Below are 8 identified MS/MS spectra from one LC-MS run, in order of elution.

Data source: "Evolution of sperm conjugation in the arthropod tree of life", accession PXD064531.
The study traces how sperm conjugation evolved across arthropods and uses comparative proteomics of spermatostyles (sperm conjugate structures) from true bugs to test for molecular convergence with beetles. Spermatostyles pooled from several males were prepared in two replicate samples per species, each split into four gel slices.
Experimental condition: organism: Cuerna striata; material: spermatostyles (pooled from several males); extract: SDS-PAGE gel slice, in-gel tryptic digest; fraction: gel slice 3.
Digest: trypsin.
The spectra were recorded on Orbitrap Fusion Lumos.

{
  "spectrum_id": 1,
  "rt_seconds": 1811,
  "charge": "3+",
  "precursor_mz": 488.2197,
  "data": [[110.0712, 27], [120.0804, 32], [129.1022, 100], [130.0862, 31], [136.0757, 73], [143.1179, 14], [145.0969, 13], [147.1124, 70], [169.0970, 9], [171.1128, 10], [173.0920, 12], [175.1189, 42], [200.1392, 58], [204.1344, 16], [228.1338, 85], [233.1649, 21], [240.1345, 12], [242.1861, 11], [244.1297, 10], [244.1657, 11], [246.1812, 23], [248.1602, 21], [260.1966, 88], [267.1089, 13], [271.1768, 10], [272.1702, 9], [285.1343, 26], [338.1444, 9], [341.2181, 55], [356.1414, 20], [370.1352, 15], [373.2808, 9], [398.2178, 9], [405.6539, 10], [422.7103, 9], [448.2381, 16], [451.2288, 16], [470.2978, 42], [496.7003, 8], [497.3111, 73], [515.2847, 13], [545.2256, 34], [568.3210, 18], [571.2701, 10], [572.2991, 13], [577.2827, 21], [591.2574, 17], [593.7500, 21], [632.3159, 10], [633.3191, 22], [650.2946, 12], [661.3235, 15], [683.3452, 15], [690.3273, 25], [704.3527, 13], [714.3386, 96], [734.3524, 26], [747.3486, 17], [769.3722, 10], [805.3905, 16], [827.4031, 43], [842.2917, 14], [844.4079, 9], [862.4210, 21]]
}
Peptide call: YIPPSC(+57.02)C(+57.02)HAETK [0.99]
Mods: carbamidomethylation on C6 and carbamidomethylation on C7
Intensity explained: 25%
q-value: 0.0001
Order not shown by the fragments: S5-H8, A9-E10
Ions assigned:
* 110.07 = immonium H
* 129.10 = y_1-H2O
* 130.09 = y_1-NH3
* 136.08 = immonium Y
* 147.11 = y_1
* 248.16 = y_2
* 448.24 = y_4
* 496.70 = y_8 2+
* 545.23 = y_9 2+
* 593.75 = y_10 2+
* 650.29 = y_11 2+

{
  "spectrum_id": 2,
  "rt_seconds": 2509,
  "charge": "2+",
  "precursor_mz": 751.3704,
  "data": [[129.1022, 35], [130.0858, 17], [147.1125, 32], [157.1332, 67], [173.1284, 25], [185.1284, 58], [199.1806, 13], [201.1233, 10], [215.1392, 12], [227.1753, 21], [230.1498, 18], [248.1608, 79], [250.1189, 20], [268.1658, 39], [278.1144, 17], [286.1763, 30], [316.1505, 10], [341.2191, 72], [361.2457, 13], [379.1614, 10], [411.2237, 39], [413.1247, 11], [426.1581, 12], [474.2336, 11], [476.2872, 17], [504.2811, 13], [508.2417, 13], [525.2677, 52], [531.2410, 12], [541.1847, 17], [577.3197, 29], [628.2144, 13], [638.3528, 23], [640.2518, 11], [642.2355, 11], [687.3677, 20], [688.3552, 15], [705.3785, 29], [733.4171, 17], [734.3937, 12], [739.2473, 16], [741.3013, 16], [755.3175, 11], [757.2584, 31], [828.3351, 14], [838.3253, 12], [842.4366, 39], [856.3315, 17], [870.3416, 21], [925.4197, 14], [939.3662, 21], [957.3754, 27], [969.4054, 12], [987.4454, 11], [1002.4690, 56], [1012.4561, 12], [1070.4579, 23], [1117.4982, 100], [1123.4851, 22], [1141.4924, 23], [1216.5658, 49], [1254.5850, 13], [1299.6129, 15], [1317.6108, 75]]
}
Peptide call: ALTVDC(+57.02)HQSEITK [0.99]
Mods: carbamidomethylation on C6
Intensity explained: 61%
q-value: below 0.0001
Order not shown by the fragments: A1-L2
Ions assigned:
* 129.10 = y_1-H2O
* 130.09 = y_1-NH3
* 147.11 = y_1
* 157.13 = a_2
* 173.13 = TV-CO internal
* 185.13 = b_2
* 201.12 = TV internal
* 215.14 = LT internal
* 230.15 = y_2-H2O
* 248.16 = y_2
* 268.17 = b_3-H2O
* 286.18 = b_3
* 316.15 = TVD internal
* 361.25 = y_3
* 413.12 = DC(+57.02)H internal
* 426.16 = C(+57.02)HQ internal
* 541.18 = DC(+57.02)HQ internal
* 577.32 = y_5
* 687.37 = y_6-H2O
* 688.36 = y_6-NH3
* 705.38 = y_6
* 842.44 = y_7
* 925.42 = b_8
* 1002.47 = y_8
* 1012.46 = b_9
* 1117.50 = y_9
* 1123.49 = b_10-H2O
* 1141.49 = b_10
* 1216.57 = y_10
* 1254.59 = b_11
* 1299.61 = y_11-H2O
* 1317.61 = y_11

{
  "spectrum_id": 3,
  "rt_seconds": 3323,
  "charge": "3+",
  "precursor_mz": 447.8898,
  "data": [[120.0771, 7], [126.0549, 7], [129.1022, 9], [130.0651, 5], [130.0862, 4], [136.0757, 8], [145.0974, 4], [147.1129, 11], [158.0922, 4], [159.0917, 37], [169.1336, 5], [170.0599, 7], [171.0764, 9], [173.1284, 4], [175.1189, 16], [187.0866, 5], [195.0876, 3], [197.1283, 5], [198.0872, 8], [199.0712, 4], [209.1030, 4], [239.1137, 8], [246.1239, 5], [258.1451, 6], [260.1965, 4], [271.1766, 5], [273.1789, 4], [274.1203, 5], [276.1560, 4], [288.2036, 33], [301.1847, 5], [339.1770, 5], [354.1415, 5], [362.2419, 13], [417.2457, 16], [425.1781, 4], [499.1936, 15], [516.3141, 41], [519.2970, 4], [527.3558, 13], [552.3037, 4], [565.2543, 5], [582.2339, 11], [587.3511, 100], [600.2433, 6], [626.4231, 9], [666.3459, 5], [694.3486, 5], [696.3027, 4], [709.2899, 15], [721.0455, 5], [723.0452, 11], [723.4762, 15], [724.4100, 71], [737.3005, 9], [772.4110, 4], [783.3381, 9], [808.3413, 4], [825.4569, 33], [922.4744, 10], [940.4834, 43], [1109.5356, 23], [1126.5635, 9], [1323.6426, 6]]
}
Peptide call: QSWDTHAVELR [0.99]
Mods: none
Intensity explained: 67%
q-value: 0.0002
Order not shown by the fragments: Q1-S2
Ions assigned:
* 158.09 = y_1-NH3
* 159.09 = immonium W
* 175.12 = y_1
* 198.09 = b_2-H2O
* 199.07 = b_2-NH3
* 209.10 = HA internal
* 239.11 = TH internal
* 246.12 = SW-CO internal
* 271.18 = y_2-NH3
* 274.12 = SW internal
* 288.20 = y_2
* 354.14 = DTH internal
* 417.25 = y_3
* 425.18 = DTHA internal
* 499.19 = b_4-H2O
* 516.31 = y_4
* 587.35 = y_5
* 600.24 = b_5-H2O
* 724.41 = y_6
* 737.30 = b_6-H2O
* 808.34 = b_7-H2O
* 825.46 = y_7
* 922.47 = y_8-H2O
* 940.48 = y_8
* 1109.54 = y_9-NH3
* 1126.56 = y_9

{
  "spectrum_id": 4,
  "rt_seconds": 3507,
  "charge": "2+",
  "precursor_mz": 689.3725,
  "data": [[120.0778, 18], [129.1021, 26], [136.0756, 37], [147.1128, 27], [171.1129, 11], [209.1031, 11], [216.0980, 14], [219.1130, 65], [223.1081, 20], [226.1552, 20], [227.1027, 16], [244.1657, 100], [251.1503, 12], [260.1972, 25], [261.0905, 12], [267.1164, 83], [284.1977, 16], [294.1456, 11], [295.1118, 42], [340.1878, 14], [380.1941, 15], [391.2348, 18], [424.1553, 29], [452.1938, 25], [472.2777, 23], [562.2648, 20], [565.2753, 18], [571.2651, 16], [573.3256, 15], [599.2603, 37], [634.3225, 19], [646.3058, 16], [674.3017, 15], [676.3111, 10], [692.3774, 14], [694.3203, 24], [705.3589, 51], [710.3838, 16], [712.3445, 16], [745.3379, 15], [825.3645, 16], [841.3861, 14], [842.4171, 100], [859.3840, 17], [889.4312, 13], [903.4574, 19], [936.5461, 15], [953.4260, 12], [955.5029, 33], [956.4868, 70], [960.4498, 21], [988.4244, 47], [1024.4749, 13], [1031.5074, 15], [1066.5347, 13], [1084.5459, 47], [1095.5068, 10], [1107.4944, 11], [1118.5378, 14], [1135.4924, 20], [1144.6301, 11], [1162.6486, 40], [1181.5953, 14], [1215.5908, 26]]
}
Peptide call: TNPELLHTPDLK [0.90]
Mods: none
Intensity explained: 14%
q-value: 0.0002
Order not shown by the fragments: T1-N2, P3-E4, P9-D10
Ions assigned:
* 129.10 = y_1-H2O
* 147.11 = y_1
* 216.10 = b_2
* 260.20 = y_2
* 472.28 = y_4
* 573.33 = y_5
* 692.38 = y_6-H2O
* 710.38 = y_6
* 936.55 = y_8
* 1144.63 = y_10-H2O
* 1162.65 = y_10
Another precursor seems to contribute: YMELHANEFPK [z=2] - y_2 244.17, b_2 295.11, y_3 391.23, b_3 424.16, y_5 634.32, b_5 674.30, y_6 705.36, b_6 745.34, y_7 842.42, y_8 955.50, b_8 988.42, y_9 1084.55, b_9 1135.49, y_10 1215.59

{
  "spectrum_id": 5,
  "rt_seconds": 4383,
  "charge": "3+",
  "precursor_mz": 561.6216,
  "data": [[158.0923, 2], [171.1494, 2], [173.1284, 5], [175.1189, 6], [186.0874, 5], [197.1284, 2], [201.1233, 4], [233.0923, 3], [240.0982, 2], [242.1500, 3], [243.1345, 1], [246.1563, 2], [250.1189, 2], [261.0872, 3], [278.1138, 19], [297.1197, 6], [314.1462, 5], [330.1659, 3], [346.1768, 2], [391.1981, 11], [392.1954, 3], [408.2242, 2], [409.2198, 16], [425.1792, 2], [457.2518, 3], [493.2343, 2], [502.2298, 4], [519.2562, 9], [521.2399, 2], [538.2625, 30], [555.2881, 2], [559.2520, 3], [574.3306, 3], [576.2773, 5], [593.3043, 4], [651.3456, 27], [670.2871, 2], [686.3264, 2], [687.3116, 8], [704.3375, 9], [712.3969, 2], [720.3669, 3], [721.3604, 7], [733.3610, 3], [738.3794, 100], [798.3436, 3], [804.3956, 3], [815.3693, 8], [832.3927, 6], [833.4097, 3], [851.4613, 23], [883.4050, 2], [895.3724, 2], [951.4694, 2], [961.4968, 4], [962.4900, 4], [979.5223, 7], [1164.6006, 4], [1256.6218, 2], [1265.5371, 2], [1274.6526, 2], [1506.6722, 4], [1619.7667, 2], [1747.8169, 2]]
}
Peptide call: YNLQGQQISLEYAR [0.99]
Mods: none
Intensity explained: 83%
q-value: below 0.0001
Order not shown by the fragments: Y1-N2
Ions assigned:
* 158.09 = y_1-NH3
* 173.13 = IS-CO internal
* 175.12 = y_1
* 186.09 = QG internal
* 201.12 = IS internal
* 242.15 = LQ internal
* 243.13 = LE internal
* 246.16 = y_2
* 250.12 = a_2
* 261.09 = b_2-NH3
* 278.11 = b_2
* 314.15 = QGQ internal
* 330.17 = SLE internal
* 391.20 = b_3
* 392.20 = y_3-NH3
* 409.22 = y_3
* 502.23 = b_4-NH3
* 519.26 = b_4
* 521.24 = y_4-NH3
* 538.26 = y_4
* 559.25 = b_5-NH3
* 576.28 = b_5
* 651.35 = y_5
* 686.33 = b_6-H2O
* 687.31 = b_6-NH3
* 704.34 = b_6
* 720.37 = y_6-H2O
* 738.38 = y_6
* 804.40 = a_7
* 815.37 = b_7-NH3
* 832.39 = b_7
* 851.46 = y_7
* 962.49 = y_8-NH3
* 979.52 = y_8
* 1164.60 = y_10
* 1256.62 = b_11-H2O

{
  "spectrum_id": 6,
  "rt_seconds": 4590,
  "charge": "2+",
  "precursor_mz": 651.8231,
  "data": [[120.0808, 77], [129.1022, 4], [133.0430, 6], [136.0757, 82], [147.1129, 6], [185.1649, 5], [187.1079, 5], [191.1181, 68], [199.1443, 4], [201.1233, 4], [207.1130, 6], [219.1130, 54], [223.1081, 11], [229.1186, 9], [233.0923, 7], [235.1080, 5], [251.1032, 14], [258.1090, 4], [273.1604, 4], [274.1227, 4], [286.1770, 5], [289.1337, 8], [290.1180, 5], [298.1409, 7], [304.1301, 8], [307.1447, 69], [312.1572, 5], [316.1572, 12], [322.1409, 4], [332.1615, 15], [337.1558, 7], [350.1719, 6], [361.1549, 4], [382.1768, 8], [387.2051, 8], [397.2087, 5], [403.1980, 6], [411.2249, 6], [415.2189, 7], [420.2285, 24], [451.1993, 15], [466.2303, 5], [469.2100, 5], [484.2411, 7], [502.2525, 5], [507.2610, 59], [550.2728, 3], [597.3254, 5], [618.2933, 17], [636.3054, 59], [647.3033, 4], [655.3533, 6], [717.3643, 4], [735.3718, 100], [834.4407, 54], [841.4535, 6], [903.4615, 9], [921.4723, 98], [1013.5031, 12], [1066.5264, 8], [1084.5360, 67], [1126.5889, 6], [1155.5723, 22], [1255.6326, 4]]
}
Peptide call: FAYSVVESLC(+57.02)K [0.99]
Mods: carbamidomethylation on C10
Intensity explained: 90%
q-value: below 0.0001
Order not shown by the fragments: none
Ions assigned:
* 120.08 = immonium F
* 129.10 = y_1-H2O
* 133.04 = immonium C(cam)
* 136.08 = immonium Y
* 147.11 = y_1
* 187.11 = SV internal
* 191.12 = a_2
* 199.14 = VV internal
* 201.12 = SL internal
* 207.11 = AY-CO internal
* 219.11 = b_2
* 223.11 = YS-CO internal
* 229.12 = VE internal
* 233.09 = YS-H2O internal
* 235.11 = AY internal
* 251.10 = YS internal
* 274.12 = LC(+57.02) internal
* 286.18 = SVV internal
* 289.13 = y_2-H2O
* 290.12 = y_2-NH3
* 304.13 = AYS-H2O internal
* 307.14 = y_2
* 322.14 = AYS internal
* 332.16 = YSV-H2O internal
* 350.17 = YSV internal
* 361.15 = SLC(+57.02) internal
* 382.18 = b_3
* 403.20 = y_3-NH3
* 415.22 = SVVE internal
* 420.23 = y_3
* 451.20 = b_4-H2O
* 469.21 = b_4
* 507.26 = y_4
* 550.27 = b_5-H2O
* 618.29 = y_5-H2O
* 636.31 = y_5
* 717.36 = y_6-H2O
* 735.37 = y_6
* 834.44 = y_7
* 903.46 = y_8-H2O
* 921.47 = y_8
* 1066.53 = y_9-H2O
* 1084.54 = y_9
* 1155.57 = y_10
Another precursor seems to contribute: LVQEVQELGDSVETLHR [z=3] - y_5 655.35, y_7 841.45, y_9 1013.50, y_10 1126.59, y_11 1255.63

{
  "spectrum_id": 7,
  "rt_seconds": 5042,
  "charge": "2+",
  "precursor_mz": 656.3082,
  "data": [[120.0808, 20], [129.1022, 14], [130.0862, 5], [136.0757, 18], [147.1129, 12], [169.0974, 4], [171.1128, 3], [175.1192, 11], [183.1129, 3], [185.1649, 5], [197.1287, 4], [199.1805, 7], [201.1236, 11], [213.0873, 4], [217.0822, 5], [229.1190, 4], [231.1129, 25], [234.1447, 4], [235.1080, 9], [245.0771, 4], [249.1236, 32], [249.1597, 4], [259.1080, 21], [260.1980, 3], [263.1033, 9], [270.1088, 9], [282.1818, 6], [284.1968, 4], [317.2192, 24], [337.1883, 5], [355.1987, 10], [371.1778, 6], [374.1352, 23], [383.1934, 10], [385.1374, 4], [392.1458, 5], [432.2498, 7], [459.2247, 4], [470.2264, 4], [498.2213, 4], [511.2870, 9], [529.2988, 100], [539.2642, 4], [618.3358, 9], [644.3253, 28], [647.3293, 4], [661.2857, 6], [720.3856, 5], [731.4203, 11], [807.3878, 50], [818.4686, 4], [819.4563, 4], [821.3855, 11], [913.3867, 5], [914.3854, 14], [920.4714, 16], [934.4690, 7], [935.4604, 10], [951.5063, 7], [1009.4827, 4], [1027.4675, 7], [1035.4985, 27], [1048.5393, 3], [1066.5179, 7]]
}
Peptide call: EFDLYDPDGLK [0.99]
Mods: none
Intensity explained: 66%
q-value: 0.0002
Order not shown by the fragments: E1-F2
Ions assigned:
* 120.08 = immonium F
* 129.10 = y_1-H2O
* 130.09 = y_1-NH3
* 136.08 = immonium Y
* 147.11 = y_1
* 171.11 = GL internal
* 201.12 = DL-CO internal
* 213.09 = DP internal
* 229.12 = DL internal
* 235.11 = FD-CO internal
* 249.12 = a_2
* 259.11 = b_2-H2O
* 260.20 = y_2
* 263.10 = FD internal
* 270.11 = PDG internal
* 317.22 = y_3
* 374.14 = b_3-H2O
* 383.19 = PDGL internal
* 385.14 = DPDG internal
* 392.15 = b_3
* 432.25 = y_4
* 511.29 = y_5-H2O
* 529.30 = y_5
* 644.33 = y_6
* 807.39 = y_7
* 920.47 = y_8
* 1035.50 = y_9

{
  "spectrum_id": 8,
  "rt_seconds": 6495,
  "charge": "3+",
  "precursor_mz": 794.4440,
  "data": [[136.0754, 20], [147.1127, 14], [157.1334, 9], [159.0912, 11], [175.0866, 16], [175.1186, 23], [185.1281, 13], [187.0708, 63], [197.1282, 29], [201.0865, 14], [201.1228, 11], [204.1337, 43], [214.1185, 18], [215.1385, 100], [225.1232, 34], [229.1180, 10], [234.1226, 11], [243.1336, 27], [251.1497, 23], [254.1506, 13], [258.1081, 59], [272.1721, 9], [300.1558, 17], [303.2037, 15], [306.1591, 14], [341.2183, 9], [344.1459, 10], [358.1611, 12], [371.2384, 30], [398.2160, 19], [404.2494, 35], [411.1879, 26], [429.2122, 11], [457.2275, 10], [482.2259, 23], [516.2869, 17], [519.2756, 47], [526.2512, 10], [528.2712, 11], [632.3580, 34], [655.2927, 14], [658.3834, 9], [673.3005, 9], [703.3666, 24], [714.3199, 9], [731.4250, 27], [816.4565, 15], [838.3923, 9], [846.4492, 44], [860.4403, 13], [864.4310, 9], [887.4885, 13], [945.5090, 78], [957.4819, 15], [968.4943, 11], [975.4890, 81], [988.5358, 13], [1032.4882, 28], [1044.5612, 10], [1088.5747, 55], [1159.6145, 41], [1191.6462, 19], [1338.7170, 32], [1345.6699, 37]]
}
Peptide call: NVVNNLSNIQIALTALNSNQLK [0.90]
Mods: none
Intensity explained: 8%
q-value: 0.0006
Order not shown by the fragments: N1-V2, V3-L13, N17-L21
Ions assigned:
* 147.11 = y_1
* 214.12 = b_2
* 703.37 = y_6
* 816.46 = y_7
* 838.39 = b_8-NH3
* 887.49 = y_8
* 988.54 = y_9
* 1191.65 = b_11-H2O
Another precursor seems to contribute: ELGEALEDVLDTVGK [z=2] - y_2 204.13, b_2 243.13, b_3 300.16, y_3 303.20, y_4 404.25, y_5 519.28, y_6 632.36, y_7 731.43, y_8 846.45, y_9 975.49, y_10 1088.57, y_11 1159.61